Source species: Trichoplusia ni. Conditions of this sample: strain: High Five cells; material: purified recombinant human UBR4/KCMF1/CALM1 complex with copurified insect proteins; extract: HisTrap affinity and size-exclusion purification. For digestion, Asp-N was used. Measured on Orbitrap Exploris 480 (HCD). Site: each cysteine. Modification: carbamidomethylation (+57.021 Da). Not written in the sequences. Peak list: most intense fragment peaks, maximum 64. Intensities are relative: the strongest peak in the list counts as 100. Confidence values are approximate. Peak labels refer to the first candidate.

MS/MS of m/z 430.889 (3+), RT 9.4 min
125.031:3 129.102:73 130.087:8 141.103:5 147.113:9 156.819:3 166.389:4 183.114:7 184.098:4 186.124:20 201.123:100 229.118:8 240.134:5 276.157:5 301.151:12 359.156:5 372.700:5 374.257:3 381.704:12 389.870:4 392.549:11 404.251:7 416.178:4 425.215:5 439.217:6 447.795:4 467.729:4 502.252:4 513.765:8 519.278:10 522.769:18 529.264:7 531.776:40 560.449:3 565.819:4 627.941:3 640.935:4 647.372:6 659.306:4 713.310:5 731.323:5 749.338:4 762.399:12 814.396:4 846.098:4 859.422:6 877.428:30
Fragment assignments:
- y1+ +K, 147.113
- y2+ +E, 276.157
- y3+ +K, 404.251
- y4+ +D, 519.278
- y5+ +K, 647.372
- y6+ +D, 762.399
- y6++, 381.704
- y7+ +N(+0.98), 877.428
- y7++, 439.217
- y9++ +GK, 531.776
- y10+++ +L, 392.549
- b2+ +DL, 229.118
- b5+ +GKN(+0.98), 529.264
- y1-H2O+, 129.102
- y1-NH3+, 130.087
- y4-NH3+, 502.252
- y6-H2O++, 372.700
- y7-H2O+, 859.422
- y9-H2O++, 522.769
- a2+, 201.123
- prec-NH3+++, 425.215
- internal-GK, 186.124
- internal-GKN(+0.98), 301.151
- internal-KN(+0.98)D, 359.156
- internal-GKN(+0.98)D, 416.178
Candidates:
1) DLGKN(+0.98)DKDKEK [0.99]
Modifications: deamidation on N5 | Formula: C53H91N15O22 | Monoisotopic mass: 1289.6463 Da | Bonds covered: 9 of 10 | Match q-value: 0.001 | From protein: Venom dipeptidyl peptidase 4 (LOC113501552, A0A7E5WD01) | Protein's organism: Trichoplusia ni